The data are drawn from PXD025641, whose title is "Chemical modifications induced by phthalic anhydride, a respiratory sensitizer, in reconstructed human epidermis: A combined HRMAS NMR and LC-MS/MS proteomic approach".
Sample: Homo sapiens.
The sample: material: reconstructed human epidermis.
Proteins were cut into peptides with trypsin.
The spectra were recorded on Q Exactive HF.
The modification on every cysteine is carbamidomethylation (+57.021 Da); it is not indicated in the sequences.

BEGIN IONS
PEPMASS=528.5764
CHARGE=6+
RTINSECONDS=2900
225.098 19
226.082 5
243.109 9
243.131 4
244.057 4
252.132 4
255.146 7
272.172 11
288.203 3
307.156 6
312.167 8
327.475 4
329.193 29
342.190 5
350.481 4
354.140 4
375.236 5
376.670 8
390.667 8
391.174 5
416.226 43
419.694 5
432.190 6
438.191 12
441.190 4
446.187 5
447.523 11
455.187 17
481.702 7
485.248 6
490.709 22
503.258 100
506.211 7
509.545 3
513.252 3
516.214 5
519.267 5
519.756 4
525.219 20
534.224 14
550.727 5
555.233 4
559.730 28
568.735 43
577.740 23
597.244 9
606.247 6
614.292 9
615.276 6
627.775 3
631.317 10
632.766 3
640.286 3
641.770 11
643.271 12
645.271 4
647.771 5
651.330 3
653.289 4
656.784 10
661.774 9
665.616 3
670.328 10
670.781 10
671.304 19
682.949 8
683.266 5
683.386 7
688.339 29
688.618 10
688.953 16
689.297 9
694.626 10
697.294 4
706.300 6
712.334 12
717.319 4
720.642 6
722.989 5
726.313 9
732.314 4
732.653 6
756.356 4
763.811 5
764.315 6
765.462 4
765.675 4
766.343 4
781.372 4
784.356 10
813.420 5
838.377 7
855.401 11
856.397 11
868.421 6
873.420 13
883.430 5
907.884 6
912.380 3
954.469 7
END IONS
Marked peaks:
272.172	y2+
329.193	y3+
416.226	y4+
503.258	y5+
252.132	y5++
631.317	y6+
688.339	y7+
873.420	y9+
225.098	b2+
506.211	b5+
643.271	b6+
390.667	b7++
455.187	b8++
490.709	b9++
327.475	b9+++
534.224	b10++
577.740	b11++
670.781	b12++
447.523	b12+++
706.300	b13++
763.811	b14++
509.545	b14+++
665.616	b18+++
694.626	b19+++
732.314	b20+++
784.356	b22+++
255.146	y2-NH3+
312.167	y3-NH3+
485.248	y5-H2O+
614.292	y6-NH3+
307.156	y6-H2O++
670.328	y7-H2O+
855.401	y9-H2O+
856.397	y9-NH3+
954.469	y10-H2O+
446.187	b8-H2O++
481.702	b9-H2O++
525.219	b10-H2O++
568.735	b11-H2O++
661.774	b12-H2O++
697.294	b13-H2O++
615.276	a6+
243.109	internal-GQG
432.190	internal-ASSW
732.653	b20+++ isotope
764.315	b14++ isotope
Top hit: HSGSHHHEASSWADSSR[Deamidated]HSLVGQGQSSGPR
Confidence: likely, 70%
Competing matches: HSGSHHHEASSWADSSRHSLVGQGQSSGPR via the M+1 peak (long shot, 20%)
Organism: Homo sapiens | Precursor neutral mass: 3165.415 Da